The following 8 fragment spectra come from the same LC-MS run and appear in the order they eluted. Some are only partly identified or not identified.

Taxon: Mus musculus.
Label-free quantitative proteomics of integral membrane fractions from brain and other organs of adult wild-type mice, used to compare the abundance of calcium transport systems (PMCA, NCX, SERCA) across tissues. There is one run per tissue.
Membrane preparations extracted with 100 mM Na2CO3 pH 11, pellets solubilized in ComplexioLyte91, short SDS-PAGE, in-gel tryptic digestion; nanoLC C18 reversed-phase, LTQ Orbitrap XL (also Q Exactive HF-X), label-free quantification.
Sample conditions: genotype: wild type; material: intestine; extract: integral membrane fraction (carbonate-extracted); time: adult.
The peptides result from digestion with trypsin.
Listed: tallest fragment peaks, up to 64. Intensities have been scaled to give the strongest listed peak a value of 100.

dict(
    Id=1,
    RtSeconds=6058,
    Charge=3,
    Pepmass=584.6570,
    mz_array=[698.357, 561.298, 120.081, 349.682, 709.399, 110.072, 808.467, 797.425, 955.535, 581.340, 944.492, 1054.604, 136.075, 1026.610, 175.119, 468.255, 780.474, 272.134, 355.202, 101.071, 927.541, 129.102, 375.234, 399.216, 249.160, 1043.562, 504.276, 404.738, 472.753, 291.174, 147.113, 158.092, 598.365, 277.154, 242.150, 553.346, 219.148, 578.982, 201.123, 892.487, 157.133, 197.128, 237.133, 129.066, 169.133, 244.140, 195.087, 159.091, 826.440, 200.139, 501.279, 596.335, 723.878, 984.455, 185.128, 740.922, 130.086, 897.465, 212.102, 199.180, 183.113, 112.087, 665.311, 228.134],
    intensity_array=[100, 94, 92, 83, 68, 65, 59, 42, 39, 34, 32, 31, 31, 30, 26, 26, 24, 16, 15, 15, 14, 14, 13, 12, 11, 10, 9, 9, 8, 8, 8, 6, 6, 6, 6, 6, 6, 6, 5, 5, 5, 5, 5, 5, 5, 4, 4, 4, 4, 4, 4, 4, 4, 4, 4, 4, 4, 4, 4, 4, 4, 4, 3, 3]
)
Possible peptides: {"S[+27.9949]RPVLQVFVHGESLR": "75%", "[+27.9949]-SRPVLQVFVHGESLR": "10%"}
These differ only in where the modification sits.
Peak annotations for the leading candidate: y6 = 698.357, y5 = 561.298, Imm-F = 120.081, y6^2 = 349.682, b6 = 709.399, Imm-H = 110.072, b7 = 808.467, y7 = 797.425, b8 = 955.535, b5 = 581.340, y8 = 944.492, b9 = 1054.604, a9 = 1026.610, y1 = 175.119, b4 = 468.255, a7 = 780.474, b2 = 272.134, b6^2 = 355.202, Imm-Q = 101.071, a8 = 927.541, y3 = 375.234, y7^2 = 399.216, y9 = 1043.562, y4 = 504.276, b7^2 = 404.738, y8^2 = 472.753, b5^2 = 291.174, y1-17 = 158.092, internal LQ = 242.150, a5 = 553.346, parent-17^3 = 578.982, internal SL = 201.123, internal PV = 197.128, internal VH = 237.133, internal PV-28 = 169.133, a2 = 244.140, internal HG = 195.087, internal QV-28 = 200.139, b10^2 = 596.335, b13-18^2 = 723.878, y13^2 = 740.922, internal SL-18 = 183.113, Imm-R-17 = 112.087, internal QV = 228.134

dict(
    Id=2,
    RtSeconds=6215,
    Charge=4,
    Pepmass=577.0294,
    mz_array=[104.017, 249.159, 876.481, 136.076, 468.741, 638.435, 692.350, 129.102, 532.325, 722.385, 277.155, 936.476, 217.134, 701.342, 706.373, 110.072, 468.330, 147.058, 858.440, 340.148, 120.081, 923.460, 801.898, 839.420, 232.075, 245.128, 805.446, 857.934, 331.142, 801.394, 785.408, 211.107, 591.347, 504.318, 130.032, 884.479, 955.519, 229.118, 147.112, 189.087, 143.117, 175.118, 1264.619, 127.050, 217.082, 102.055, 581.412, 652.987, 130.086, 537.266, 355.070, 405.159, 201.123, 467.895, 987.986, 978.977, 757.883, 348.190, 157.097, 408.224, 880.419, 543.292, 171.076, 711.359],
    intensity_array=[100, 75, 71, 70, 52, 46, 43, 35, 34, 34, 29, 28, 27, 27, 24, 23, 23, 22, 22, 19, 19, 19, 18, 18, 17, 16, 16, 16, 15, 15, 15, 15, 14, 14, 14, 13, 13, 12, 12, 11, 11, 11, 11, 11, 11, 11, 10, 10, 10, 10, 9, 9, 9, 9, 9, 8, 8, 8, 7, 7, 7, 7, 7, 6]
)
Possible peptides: {"C[+71.0371]GVEMLSLHDAENIGKENFK": "75%"}
Peak annotations: y1-18 = 129.102, y6 = 722.385, y2-17 = 277.155, y12^2 = 701.342, Imm-H = 110.072, a1 = 147.058, y15^2+i = 858.440, Imm-F = 120.081, y16^2 = 923.460, y14^2+i = 801.898, b2 = 232.075, y15^2 = 857.934, b3 = 331.142, y14^2 = 801.394, y1 = 147.112, y11 = 1264.619, Imm-E = 102.055, y1-17 = 130.086, y4 = 537.266, y12^3 = 467.895, y17^2 = 987.986, y17-18^2 = 978.977, y13^2 = 757.883, y3 = 408.224

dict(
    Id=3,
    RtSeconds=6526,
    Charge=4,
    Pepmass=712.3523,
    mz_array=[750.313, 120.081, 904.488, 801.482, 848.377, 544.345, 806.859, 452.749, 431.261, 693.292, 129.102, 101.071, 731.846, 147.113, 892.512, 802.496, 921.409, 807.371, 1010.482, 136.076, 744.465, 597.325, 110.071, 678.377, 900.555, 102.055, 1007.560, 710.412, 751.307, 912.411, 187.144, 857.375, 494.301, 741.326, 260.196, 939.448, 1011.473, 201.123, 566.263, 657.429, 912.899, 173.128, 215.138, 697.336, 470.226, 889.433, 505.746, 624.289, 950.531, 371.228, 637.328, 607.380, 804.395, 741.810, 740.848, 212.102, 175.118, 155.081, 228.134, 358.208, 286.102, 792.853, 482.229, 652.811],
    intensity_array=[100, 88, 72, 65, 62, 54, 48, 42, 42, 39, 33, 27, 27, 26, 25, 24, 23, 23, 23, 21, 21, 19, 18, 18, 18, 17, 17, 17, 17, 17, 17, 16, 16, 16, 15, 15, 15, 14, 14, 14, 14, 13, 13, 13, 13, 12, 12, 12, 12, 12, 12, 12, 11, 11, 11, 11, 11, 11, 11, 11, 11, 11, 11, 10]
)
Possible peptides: {"HYSHVLW[+15.9949]APNTASVDTFPGLANAYAK": "40%"}
Peak annotations: Imm-F = 120.081, y9 = 904.488, y9^2 = 452.749, y1-18 = 129.102, b13-18^2 = 731.846, y1 = 147.113, b8 = 1010.482, Imm-Y = 136.076, Imm-H = 110.071, b7 = 939.448, b18-18^2 = 1011.473, y2-17 = 201.123, b12^2 = 697.336, b7^2 = 470.226, b8^2 = 505.746, b5 = 624.289, y6 = 637.328, b13^2 = 740.848, b11-18^2 = 652.811

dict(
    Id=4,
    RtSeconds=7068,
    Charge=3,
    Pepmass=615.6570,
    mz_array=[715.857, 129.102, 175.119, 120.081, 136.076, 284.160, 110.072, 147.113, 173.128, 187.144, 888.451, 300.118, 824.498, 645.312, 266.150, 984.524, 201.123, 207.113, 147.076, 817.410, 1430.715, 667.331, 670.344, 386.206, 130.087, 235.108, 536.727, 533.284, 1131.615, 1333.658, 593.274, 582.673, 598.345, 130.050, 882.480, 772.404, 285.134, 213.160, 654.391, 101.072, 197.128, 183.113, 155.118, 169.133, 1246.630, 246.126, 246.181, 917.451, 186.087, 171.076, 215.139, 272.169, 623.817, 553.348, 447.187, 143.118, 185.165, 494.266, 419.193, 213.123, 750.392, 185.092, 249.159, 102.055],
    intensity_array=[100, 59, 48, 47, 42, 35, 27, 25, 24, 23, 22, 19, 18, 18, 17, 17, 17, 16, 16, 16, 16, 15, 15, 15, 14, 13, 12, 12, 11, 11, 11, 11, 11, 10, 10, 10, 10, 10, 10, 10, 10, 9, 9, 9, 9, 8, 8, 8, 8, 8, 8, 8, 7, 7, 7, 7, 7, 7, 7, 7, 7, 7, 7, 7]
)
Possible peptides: {"LSTLPSDFC[+57.0215]GLTH[+57.0215]LVK": "75%"}
Peak annotations: y12^2 = 715.857, y1-18 = 129.102, Imm-F = 120.081, b3-18 = 284.160, Imm-H = 110.072, y1 = 147.113, a2 = 173.128, internal TL-28 = 187.144, internal PSD = 300.118, y7 = 824.498, y8 = 984.524, b2 = 201.123, y12 = 1430.715, y11^2 = 667.331, y1-17 = 130.087, y11 = 1333.658, y13^2 = 772.404, internal LV = 213.160, y5 = 654.391, internal TL-18 = 197.128, b2-18 = 183.113, y10 = 1246.630, y2 = 246.181, internal TL = 215.139, y10^2 = 623.817, y4 = 553.348, internal PSDF = 447.187, internal LV-28 = 185.165, internal PS = 185.092

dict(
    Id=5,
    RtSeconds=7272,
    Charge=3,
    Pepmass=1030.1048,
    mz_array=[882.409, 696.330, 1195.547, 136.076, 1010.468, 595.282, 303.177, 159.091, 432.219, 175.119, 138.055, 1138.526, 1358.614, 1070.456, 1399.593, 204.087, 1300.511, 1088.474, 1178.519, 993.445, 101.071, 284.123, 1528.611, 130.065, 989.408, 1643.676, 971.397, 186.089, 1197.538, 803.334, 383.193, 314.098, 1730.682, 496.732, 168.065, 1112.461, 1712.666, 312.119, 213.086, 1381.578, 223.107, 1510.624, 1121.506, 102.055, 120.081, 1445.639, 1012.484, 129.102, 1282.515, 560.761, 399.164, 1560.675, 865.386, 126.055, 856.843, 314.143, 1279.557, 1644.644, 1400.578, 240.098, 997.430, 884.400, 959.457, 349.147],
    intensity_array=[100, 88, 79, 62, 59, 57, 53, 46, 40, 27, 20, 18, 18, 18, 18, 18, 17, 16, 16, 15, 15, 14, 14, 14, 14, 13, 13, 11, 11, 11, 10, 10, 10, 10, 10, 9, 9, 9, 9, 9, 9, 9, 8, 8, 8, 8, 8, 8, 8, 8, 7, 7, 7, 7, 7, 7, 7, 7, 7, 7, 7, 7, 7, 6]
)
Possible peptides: {"ETWDDRWVN[-17.0265]DVEDSYGQQWTYEQR": "75%"}
Peak annotations: y6 = 882.409, y5 = 696.330, y9 = 1195.547, Imm-Y = 136.076, y7 = 1010.468, y4 = 595.282, y2 = 303.177, Imm-W = 159.091, y3 = 432.219, y1 = 175.119, y8 = 1138.526, y10 = 1358.614, b8-18 = 1070.456, b11 = 1399.593, b10 = 1300.511, b8 = 1088.474, y9-17 = 1178.519, y7-17 = 993.445, Imm-Q = 101.071, b12 = 1528.611, b7 = 989.408, b13 = 1643.676, b7-18 = 971.397, b6 = 803.334, b14 = 1730.682, y7-18^2 = 496.732, b14-18 = 1712.666, internal VN[-17.0265]D = 312.119, b2-18 = 213.086, b11-18 = 1381.578, b12-18 = 1510.624, y8-17 = 1121.506, a1 = 102.055, y11 = 1445.639, b10-18 = 1282.515, y8-18^2 = 560.761, b3-18 = 399.164, y12 = 1560.675, y6-17 = 865.386, b14-18^2 = 856.843, internal GQQ = 314.143, internal YGQ = 349.147

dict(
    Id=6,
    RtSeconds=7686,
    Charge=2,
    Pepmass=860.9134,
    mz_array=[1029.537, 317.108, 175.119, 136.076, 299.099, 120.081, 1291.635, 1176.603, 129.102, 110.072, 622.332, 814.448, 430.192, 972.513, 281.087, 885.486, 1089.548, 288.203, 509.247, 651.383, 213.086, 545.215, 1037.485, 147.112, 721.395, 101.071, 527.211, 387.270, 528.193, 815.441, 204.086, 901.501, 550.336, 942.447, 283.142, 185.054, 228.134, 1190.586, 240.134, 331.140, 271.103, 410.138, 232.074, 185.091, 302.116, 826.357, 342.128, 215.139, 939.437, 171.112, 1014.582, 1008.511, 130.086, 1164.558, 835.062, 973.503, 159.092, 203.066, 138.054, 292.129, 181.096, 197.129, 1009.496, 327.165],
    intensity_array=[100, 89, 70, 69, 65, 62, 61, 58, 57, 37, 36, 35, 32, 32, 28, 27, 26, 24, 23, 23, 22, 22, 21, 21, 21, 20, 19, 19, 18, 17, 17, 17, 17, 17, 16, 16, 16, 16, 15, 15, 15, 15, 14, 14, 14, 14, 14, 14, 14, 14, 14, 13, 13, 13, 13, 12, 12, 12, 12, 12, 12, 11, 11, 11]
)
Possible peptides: {"[+27.9949]-SSNLDFGSAYTYVIR": "30%", "S[+27.9949]SNLDFGSAYTYVIR": "30%", "SS[+27.9949]NLDFGSAYTYVIR": "30%"}
These differ only in where the modification sits.
Peak annotations for the leading candidate: y9 = 1029.537, b3 = 317.108, y1 = 175.119, Imm-Y = 136.076, b3-18 = 299.099, Imm-F = 120.081, y11 = 1291.635, y10 = 1176.603, y6 = 814.448, b4 = 430.192, y8 = 972.513, y7 = 885.486, y2 = 288.203, y5 = 651.383, b5 = 545.215, b5-18 = 527.211, y3 = 387.270, b5-17 = 528.193, y4 = 550.336, b2-18 = 185.054, internal NL = 228.134, b2 = 203.066, internal FGS = 292.129

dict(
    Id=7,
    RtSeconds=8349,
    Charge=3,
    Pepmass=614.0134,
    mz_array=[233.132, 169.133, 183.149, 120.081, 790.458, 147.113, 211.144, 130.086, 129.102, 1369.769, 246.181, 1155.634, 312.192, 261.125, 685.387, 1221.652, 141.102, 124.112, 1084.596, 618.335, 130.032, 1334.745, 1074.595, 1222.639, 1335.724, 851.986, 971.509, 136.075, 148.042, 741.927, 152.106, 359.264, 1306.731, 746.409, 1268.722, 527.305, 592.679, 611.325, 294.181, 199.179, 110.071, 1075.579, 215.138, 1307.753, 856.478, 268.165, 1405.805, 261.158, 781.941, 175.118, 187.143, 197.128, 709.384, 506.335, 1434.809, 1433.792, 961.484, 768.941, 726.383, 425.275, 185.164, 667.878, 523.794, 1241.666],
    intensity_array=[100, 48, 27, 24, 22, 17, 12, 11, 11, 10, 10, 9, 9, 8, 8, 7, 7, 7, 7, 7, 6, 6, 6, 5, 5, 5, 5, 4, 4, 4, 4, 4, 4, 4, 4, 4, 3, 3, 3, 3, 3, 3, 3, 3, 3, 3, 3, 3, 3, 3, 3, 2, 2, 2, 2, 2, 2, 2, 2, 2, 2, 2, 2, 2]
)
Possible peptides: {"M[+15.9949]IPITLALDNTLFLVK with a sodium ion in place of a proton (+21.982 Da); the site is not settled": "90%"}
Peak annotations: a2 = 233.132, internal IP-28 = 183.149, Imm-F = 120.081, y14^2 = 790.458, y1 = 147.113, internal IP = 211.144, y1-17 = 130.086, y1-18 = 129.102, y12 = 1369.769, y2 = 246.181, y10 = 1155.634, internal PIT = 312.192, b2 = 261.125, b6 = 685.387, y9 = 1084.596, y8 = 971.509, y13^2 = 741.927, y3 = 359.264, y11 = 1268.722, y14^3 = 527.305, parent-64^3 = 592.679, b3-64 = 294.181, internal IT = 215.138, internal LF = 261.158, y14-17^2 = 781.941, internal IT-28 = 187.143, b2-64 = 197.128, y4 = 506.335, internal IPIT = 425.275

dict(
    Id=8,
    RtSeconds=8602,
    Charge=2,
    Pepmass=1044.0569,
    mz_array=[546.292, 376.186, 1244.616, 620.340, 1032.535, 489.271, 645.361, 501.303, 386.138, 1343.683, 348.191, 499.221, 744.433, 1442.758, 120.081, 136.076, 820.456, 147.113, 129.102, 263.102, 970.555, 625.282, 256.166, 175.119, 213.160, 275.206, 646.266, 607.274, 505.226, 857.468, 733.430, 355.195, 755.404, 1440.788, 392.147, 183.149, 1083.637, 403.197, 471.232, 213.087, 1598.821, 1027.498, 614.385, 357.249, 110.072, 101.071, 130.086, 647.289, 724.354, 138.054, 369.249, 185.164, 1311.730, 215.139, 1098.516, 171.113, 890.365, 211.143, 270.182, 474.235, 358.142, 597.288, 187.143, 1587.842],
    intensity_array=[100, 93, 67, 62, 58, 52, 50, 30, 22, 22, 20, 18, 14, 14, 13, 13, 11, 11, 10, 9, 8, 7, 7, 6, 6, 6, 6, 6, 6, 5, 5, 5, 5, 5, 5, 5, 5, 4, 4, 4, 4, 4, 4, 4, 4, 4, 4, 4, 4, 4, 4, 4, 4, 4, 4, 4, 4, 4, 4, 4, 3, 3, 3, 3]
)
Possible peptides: {"[+27.9949]-SFLIGVVVPDPDSLPSFAAK": "90%"}
Explained intensity: 75%
Peak annotations: b5 = 546.292, b3 = 376.186, y12 = 1244.616, y6 = 620.340, y10 = 1032.535, b4 = 489.271, b6 = 645.361, y13 = 1343.683, a3 = 348.191, b7 = 744.433, y14 = 1442.758, Imm-F = 120.081, y8 = 820.456, y1 = 147.113, y1-18 = 129.102, b2 = 263.102, internal PDPDSL = 625.282, internal GVV = 256.166, y7 = 733.430, internal LP-28 = 183.149, internal PSFA = 403.197, internal PD = 213.087, y1-17 = 130.086, internal IGVV = 369.249, internal IG = 171.113, internal LP = 211.143, internal IGV = 270.182, internal PSFAA = 474.235, internal PDSLPS = 597.288